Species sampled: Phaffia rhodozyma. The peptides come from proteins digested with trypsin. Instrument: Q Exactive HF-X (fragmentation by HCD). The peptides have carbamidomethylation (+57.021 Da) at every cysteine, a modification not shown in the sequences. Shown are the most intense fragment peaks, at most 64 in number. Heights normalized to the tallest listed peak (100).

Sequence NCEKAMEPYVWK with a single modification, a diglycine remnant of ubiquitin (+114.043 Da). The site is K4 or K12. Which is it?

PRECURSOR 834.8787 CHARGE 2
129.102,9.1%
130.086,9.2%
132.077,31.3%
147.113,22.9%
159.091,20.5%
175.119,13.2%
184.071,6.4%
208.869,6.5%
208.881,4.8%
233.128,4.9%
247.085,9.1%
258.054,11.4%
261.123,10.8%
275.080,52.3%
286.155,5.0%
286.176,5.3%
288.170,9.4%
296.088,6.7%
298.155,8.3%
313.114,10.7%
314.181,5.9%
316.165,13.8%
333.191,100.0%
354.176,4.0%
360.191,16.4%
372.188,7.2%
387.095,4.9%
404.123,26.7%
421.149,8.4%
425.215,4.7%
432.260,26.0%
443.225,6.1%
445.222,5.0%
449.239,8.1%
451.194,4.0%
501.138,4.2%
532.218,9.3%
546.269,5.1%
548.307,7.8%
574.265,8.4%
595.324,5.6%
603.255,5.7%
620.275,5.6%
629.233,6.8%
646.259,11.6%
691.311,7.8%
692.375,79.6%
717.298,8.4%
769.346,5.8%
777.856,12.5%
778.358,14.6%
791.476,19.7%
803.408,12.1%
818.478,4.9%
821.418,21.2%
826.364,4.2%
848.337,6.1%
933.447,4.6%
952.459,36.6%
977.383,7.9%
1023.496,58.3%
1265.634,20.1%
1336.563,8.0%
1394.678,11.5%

Modification site K4, peptide NCEK(+114.04)AMEPYVWK. Judged by y_2 at 333.191, y_5 at 692.375 and y_8 at 1023.496, the fit is to K4 and not to K12.

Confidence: 99%
Fragment ions: 129.10 = y_1-H2O, 130.09 = y_1-NH3, 147.11 = y_1, 159.09 = W immonium, 233.13 = internal-PY-CO, 247.09 = a_2, 258.05 = b_2-NH3, 261.12 = internal-PY, 275.08 = b_2, 286.16 = internal-VW, 314.18 = internal-K(+114.04)A, 316.17 = y_2-NH3, 333.19 = y_2, 354.18 = internal-EK(+114.04)-H2O, 360.19 = internal-PYV, 372.19 = internal-EK(+114.04), 387.10 = b_3-NH3, 404.12 = b_3, 425.22 = internal-EK(+114.04)A-H2O, 432.26 = y_3, 443.23 = internal-EK(+114.04)A, 445.22 = internal-K(+114.04)AM, 532.22 = internal-CEK(+114.04), 546.27 = internal-PYVW, 574.27 = internal-EK(+114.04)AM, 595.32 = y_4, 603.26 = internal-CEK(+114.04)A, 629.23 = b_4-NH3, 646.26 = b_4, 692.38 = y_5, 717.30 = b_5, 769.35 = y_11-NH3++, 777.86 = y_11++, 778.36 = y_11++ isotope, 803.41 = y_6-H2O, 821.42 = y_6, 826.36 = prec-NH3++, 848.34 = b_6, 952.46 = y_7, 977.38 = b_7, 1023.50 = y_8, 1265.63 = y_9, 1336.56 = b_10, 1394.68 = y_10